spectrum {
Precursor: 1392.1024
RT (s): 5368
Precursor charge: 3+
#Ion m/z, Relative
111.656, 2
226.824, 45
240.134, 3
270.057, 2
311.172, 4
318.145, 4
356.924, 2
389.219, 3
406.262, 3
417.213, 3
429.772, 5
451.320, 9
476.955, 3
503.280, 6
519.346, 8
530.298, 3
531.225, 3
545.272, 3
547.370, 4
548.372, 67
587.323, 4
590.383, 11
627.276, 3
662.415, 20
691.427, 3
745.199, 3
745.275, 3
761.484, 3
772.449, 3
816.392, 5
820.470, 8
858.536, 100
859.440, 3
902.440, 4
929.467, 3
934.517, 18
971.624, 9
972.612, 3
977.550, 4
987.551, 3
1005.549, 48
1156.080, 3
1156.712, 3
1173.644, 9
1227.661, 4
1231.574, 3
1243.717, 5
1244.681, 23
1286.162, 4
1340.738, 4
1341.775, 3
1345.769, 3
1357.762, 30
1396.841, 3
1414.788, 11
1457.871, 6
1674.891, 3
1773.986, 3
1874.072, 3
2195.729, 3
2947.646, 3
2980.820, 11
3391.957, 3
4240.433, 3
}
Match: [TMTpro]-TIATENAPAAIGPYVQGVDLGNM[Oxidation]IITSGQIPVNPK[TMTpro]
Confidence in the match: fairly high
Other candidates: nothing close
Formula: C173[13C]14H307N43[15N]4O57S
Calculated mass: 4173.2641 Da
Mass error: +5.1 ppm
Intensity explained: 72%
Bonds covered: 20 of 34
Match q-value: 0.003
Measured neutral mass: 4173.285 Da
Fragment assignments: y1+ (451.320), y2+ (548.372), y3+ (662.415), y4+ (761.484), y5+ (858.536), y5++ (429.772), y6+ (971.624), y11+ (1457.871), b1+ (406.262), b2+ (519.346), b3+ (590.383), b4+ (691.427), b5+ (820.470), b6+ (934.517), b7+ (1005.549), b9+ (1173.644), b10+ (1244.681), b11+ (1357.762), b12+ (1414.788), b14+ (1674.891), b15+ (1773.986), b7-H2O+ (987.551), b10-NH3+ (1227.661), b11-NH3+ (1340.738), APA internal (240.134), PVN internal (311.172), GPY internal (318.145), GPYV internal (417.213), PYVQG internal (545.272)

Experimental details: Proteins were cut into peptides with trypsin. Instrument for these spectra: Orbitrap Fusion Lumos.